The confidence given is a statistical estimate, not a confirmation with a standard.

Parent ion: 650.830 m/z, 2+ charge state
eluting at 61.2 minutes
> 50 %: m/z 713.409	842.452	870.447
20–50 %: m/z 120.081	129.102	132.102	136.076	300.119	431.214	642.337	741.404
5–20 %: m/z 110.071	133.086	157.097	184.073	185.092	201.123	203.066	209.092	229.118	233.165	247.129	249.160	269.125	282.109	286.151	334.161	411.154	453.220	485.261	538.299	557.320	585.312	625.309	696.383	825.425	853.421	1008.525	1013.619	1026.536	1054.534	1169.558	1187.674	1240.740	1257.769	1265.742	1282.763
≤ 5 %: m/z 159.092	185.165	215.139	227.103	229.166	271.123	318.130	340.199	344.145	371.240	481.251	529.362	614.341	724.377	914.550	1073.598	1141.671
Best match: REIWGVEPSDL
How sure: 0.99
Calculated mass: 1299.6459 Da
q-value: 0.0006
Residues the ladder does not order: R1-E2, I3-W4
Annotation: y1 +L at 132.102 | y2 +D at 247.129 | y3 +S at 334.161 | y4 +P at 431.214 | b2 +RE at 286.151 | b4 +IW at 585.312 | b5 +G at 642.337 | b6 +V at 741.404 | b7 +E at 870.447 | b9 +PS at 1054.534 | b10 +D at 1169.558 | y2-H2O at 229.118 | b2-NH3 at 269.125 | b5-NH3 at 625.309 | b6-NH3 at 724.377 | b7-NH3 at 853.421 | a3 at 371.240 | a4 at 557.320 | a5 at 614.341 | a6 at 713.409 | a7 at 842.452 | a9 at 1026.536 | int PSD-H2O at 282.109 | int PSD at 300.119 | Imm-W at 159.092

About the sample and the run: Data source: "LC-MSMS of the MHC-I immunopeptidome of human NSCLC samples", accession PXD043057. Sample origin: Homo sapiens. Conditions of this sample: material: lung tumor tissue; clinical group: non-small cell lung carcinoma; extract: MHC class I immunoprecipitation (W6/32), eluted peptides. Which protease was used? None; the peptides were measured undigested. Acquired on orbitrap.